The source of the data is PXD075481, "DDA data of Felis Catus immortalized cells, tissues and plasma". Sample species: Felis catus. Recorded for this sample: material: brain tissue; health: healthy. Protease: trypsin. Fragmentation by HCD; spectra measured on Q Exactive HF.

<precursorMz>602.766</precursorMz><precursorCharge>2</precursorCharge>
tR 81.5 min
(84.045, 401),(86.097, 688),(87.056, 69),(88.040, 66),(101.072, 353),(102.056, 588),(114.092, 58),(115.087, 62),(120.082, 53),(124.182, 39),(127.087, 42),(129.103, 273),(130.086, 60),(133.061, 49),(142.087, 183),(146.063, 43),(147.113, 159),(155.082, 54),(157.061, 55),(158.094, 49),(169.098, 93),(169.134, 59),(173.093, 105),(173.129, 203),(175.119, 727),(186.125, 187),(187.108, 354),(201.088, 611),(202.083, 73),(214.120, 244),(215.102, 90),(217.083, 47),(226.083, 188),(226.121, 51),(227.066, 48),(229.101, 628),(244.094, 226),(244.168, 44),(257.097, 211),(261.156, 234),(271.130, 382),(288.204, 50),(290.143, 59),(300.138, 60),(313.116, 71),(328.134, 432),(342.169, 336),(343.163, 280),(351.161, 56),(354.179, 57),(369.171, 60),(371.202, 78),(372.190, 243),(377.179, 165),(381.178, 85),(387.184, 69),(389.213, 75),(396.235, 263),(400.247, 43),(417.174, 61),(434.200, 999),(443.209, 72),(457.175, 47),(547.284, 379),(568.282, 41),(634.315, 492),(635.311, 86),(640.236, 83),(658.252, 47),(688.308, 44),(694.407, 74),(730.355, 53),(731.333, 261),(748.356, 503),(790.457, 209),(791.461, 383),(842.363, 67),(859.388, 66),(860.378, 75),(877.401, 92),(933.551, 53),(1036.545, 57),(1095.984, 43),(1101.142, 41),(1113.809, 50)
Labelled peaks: 175.119: y1+, 290.143: y2+, 377.179: y3+, 434.200: y4+, 547.284: y5+, 634.315: y6+, 748.356: y7+, 877.401: y8+, 257.097: b2+, 328.134: b3+, 457.175: b4+, 658.252: b6+, 158.094: y1-NH3+, 417.174: y4-NH3+, 730.355: y7-H2O+, 731.333: y7-NH3+, 859.388: y8-H2O+, 860.378: y8-NH3+, 640.236: b6-H2O+, 229.101: a2+, 300.138: a3+, 173.093: int(AE-CO), 201.088: int(AE), 202.083: int(NS), 226.083: int(EN-H2O), 244.094: int(EN), 372.190: int(NSLG), 84.045: imm(E-H2O), 86.097: imm(L/I), 87.056: imm(N), 88.040: imm(D), 102.056: imm(E)
Shortlist:
1) C(+39.99)LAENSLGSDR, 75%
Neutral mass: 1203.517 Da